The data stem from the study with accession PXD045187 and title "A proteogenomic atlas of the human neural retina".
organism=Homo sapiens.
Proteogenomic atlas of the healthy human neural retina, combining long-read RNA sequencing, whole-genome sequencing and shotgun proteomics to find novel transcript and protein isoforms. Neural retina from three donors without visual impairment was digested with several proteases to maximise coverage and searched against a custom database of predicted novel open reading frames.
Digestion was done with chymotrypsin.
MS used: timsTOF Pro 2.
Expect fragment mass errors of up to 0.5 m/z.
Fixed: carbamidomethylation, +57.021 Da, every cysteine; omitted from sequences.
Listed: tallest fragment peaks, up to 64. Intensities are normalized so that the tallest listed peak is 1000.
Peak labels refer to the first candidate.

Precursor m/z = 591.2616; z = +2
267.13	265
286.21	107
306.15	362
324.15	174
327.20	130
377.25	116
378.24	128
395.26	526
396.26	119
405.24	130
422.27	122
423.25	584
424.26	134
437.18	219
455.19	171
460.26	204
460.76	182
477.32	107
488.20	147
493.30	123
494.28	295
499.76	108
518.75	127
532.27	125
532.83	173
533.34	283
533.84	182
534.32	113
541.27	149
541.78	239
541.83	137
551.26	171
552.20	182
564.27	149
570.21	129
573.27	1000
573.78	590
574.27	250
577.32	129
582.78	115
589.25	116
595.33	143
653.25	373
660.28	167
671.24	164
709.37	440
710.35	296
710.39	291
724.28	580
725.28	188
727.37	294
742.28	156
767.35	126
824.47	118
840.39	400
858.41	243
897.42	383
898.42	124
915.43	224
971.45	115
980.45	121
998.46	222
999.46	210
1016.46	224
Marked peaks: 267.13 y2+, 324.15 y3+, 455.19 y4+, 570.21 y5+, 671.24 y6+, 742.28 y7+, 327.20 b3+, 727.37 b7+, 858.41 b8+, 915.43 b9+, 1016.46 b10+, 306.15 y3-H2O+, 437.18 y4-H2O+, 552.20 y5-H2O+, 422.27 b4-H2O+, 423.25 b4-NH3+, 493.30 b5-H2O+, 494.28 b5-NH3+, 595.33 b6-NH3+, 709.37 b7-H2O+, 840.39 b8-H2O+, 897.42 b9-H2O+, 998.46 b10-H2O+, 424.26 b4-NH3+ 13C
First choice: QPTLATDMGTM[Oxidation]
Confidence in the match: high, 99%
Lower-ranked matches: n/a
Theoretical neutral mass: 1180.5104 Da; Error: -1.5 ppm; From protein: ATP synthase F(1) complex subunit beta, mitochondrial (ATP5F1B, P06576); Protein's organism: Homo sapiens; Precursor neutral mass: 1180.509 Da; Residues whose order the peaks leave open: Q1-T3